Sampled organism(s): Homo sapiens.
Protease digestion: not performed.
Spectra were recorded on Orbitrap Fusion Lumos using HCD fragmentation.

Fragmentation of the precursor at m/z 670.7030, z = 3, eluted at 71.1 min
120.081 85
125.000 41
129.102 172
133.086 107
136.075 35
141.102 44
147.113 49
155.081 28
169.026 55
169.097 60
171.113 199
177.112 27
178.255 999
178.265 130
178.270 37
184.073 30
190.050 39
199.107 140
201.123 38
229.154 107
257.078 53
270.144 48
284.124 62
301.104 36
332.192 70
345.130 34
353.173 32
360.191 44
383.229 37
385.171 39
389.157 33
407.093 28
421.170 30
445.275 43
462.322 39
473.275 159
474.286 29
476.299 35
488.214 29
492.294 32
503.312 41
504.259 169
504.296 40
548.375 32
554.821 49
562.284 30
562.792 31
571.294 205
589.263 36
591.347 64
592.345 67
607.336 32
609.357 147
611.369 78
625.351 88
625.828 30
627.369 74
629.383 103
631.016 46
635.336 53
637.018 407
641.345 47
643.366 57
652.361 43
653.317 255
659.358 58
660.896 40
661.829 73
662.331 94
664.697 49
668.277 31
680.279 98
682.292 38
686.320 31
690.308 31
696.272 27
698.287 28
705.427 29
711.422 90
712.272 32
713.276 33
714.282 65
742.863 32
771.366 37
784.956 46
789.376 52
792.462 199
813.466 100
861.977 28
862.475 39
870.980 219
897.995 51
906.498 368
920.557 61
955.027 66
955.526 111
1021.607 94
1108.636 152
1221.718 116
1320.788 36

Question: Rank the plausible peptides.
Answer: TPADGFTVLSTKSLFLGQK [0.99]

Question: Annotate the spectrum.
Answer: 147.11 y1 | 332.19 y3 | 445.28 y4 | 592.35 y5 | 705.43 y6 | 792.46 y7 | 920.56 y8 | 1021.61 y9 | 1108.64 y10 | 554.82 y10 2+ | 1221.72 y11 | 611.37 y11 2+ | 1320.79 y12 | 660.90 y12 2+ | 711.42 y13 2+ | 784.96 y14 2+ | 813.47 y15 2+ | 870.98 y16 2+ | 906.50 y17 2+ | 955.03 y18 2+ | 637.02 y18 3+ | 199.11 b2 | 270.14 b3 | 385.17 b4 | 589.26 b6 | 690.31 b7 | 789.38 b8 | 129.10 y1-H2O | 861.98 y16-H2O 2+ | 771.37 b8-H2O | 171.11 a2 | 664.70 p-H2O 3+ | 284.12 internal PAD | 421.17 internal DGFT | 488.21 internal PADGF | 120.08 imm(F) | 862.48 y16-H2O 2+ M+1 | 955.53 y18 2+ M+1